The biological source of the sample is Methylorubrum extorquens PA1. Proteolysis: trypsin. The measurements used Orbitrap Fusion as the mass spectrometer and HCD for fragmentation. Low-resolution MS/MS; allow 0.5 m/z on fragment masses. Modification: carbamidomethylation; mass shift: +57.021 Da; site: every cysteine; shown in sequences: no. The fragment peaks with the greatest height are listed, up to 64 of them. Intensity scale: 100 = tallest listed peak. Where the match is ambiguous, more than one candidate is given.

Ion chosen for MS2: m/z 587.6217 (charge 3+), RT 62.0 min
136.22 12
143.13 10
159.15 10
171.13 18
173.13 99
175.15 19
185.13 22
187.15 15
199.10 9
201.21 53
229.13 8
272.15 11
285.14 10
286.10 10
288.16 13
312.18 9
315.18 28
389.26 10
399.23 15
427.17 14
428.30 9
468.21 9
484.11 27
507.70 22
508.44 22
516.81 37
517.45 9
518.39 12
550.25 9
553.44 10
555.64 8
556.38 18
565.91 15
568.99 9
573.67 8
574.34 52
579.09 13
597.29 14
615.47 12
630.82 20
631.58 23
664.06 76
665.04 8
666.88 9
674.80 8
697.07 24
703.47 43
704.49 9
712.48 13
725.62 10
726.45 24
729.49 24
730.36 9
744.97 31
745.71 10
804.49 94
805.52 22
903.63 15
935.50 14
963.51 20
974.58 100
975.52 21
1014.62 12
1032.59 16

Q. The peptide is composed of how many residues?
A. 16 residues.

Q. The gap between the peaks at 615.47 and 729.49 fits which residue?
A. For a gap of 114.02, the match is asparagine (N), with residue mass 114.04.

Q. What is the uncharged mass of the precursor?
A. 1759.843 Da, calculated as (m/z − 1.00728) × 3.

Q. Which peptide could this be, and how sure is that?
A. {"ESDLGLNPMTEGQTIR": "99%"}

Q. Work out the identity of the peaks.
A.
175.15 → y(1)
199.10 → b(2)-H2O
288.16 → y(2)
389.26 → y(3)
468.21 → y(8)(2+)
516.81 → y(9)(2+)
517.45 → y(4)
556.38 → y(5)-H2O
574.34 → y(5)
615.47 → b(6)
703.47 → y(6)
704.49 → y(6) 13C
729.49 → b(7)
730.36 → b(7) 13C
804.49 → y(7)
805.52 → y(7) 13C
935.50 → y(8)
1032.59 → y(9)